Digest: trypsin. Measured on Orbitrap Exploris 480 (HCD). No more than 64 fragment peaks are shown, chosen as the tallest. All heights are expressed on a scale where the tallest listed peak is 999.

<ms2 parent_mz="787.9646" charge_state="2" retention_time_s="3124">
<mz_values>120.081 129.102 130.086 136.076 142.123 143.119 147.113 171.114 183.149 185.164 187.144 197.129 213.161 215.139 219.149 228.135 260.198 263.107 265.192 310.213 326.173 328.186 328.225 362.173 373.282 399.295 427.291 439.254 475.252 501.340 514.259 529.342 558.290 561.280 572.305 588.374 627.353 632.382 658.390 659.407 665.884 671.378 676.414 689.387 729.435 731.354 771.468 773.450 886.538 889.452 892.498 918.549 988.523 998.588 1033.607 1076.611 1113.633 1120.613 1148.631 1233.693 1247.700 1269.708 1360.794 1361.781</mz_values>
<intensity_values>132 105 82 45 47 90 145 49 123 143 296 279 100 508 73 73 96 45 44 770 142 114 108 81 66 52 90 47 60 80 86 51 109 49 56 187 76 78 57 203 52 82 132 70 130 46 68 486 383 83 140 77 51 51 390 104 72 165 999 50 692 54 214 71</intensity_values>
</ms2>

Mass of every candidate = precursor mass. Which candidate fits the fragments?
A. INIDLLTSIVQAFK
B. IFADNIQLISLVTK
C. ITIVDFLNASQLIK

Option: C; peptide: ITIVDFLNASQLIK. A count of matched b and y ions gives 2 for A, 1 for B and 16 for C.

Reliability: 0.99
Peaks accounted for: y1 at 147.113; y2 at 260.198; y3 at 373.282; y4 at 501.340; y5 at 588.374; y6 at 659.407; y7 at 773.450; y8 at 886.538; y9 at 1033.607; y10 at 1148.631; y11 at 1247.700; y12 at 1360.794; b2 at 215.139; b3 at 328.225; b4 at 427.291; b6 at 689.387; y1-H2O at 129.102; y1-NH3 at 130.086; b2-H2O at 197.129; b3-H2O at 310.213; b6-H2O at 671.378; a2 at 187.144; a4 at 399.295; int(IV-CO) at 185.164; int(IV) at 213.161; int(LN) at 228.135; int(IVD) at 328.186; int(VDF) at 362.173; int(IVDF) at 475.252; immonium F at 120.081